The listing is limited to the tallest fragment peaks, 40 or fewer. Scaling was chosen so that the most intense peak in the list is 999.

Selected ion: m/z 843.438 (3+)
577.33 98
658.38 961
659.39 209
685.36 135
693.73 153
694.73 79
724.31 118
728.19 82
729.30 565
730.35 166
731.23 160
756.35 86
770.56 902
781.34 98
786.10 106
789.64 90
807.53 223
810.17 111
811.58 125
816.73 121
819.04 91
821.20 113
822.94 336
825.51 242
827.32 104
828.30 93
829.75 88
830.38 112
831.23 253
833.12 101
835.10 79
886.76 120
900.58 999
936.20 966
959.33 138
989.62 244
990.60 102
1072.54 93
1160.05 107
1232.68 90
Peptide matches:
1. (tmt)-C(cam)PEDVELC(cam)HK(ac)FIAPGQK(tmt) (99%)
Molecular formula: C106[13C]8H180N26[15N]2O32S2; Monoisotopic mass: 2527.2969 Da; Backbone bonds with an ion: 8 of 16; Source protein: Asparaginyl-tRNA synthetase (NARS2, Q96I59); Precursor neutral mass: 2527.292 Da; Order not fixed by the main ion series: C1-V5, F11-I12, P14-K17
Assigned peaks: 900.58 -> b12++; 936.20 -> b13++; 658.38 -> y4; 770.56 -> b10++; 729.30 -> y5; 989.62 -> y7; 825.51 -> y6-NH3; 659.39 -> y4 M+1; 730.35 -> y5 M+1; 959.33 -> b6; 685.36 -> b9++; 830.38 -> b5; 990.60 -> y7 M+1; 1072.54 -> b7; 1232.68 -> b8; 835.10 -> b11-H2O++

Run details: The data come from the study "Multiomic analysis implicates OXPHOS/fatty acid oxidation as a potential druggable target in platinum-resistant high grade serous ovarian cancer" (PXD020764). Taxonomy: Homo sapiens. Cleaved with trypsin. Acquisition: CID on Orbitrap Fusion. The fragment scans are low resolution (about ±0.5 m/z).